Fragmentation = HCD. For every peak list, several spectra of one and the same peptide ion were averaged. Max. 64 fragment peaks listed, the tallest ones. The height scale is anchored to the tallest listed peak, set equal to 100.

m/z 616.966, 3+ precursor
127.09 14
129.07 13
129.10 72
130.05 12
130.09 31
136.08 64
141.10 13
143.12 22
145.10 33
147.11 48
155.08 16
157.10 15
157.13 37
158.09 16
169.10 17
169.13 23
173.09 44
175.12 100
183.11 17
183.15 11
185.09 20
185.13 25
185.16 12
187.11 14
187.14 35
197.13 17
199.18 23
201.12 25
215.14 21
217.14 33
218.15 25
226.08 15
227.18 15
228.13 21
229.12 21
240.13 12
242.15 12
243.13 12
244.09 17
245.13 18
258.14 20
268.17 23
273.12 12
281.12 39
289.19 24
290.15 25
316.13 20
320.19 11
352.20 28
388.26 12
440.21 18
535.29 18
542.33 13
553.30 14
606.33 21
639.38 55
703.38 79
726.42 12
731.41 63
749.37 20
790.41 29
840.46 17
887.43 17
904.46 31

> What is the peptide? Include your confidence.
ATIDGLENMNSPAM[Oxidation]VAAK
Assignment confidence: 99%
Next best: n/a

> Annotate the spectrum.
129.10,y1-H2O
130.09,y1-NH3
145.10,y3(2+)
147.11,y1
155.08,b2-H2O
173.09,b2
201.12,y2-NH3
218.15,y2
242.15,int VAA
268.17,b3-H2O
289.19,y3
316.13,int PAM[Oxidation]
320.19,y7-CH4SO(2+)
352.20,y7(2+)
388.26,y4
440.21,b5-H2O
535.29,y5
542.33,y6-CH4SO
553.30,b6-H2O
606.33,y6
639.38,y7-CH4SO
703.38,y7
726.42,y8-CH4SO
790.41,y8
840.46,y9-CH4SO
887.43,y9-NH3
904.46,y9

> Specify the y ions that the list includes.
y1, y2, y3, y4, y5, y6, y7, y8 and y9.

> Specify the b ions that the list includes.
b2.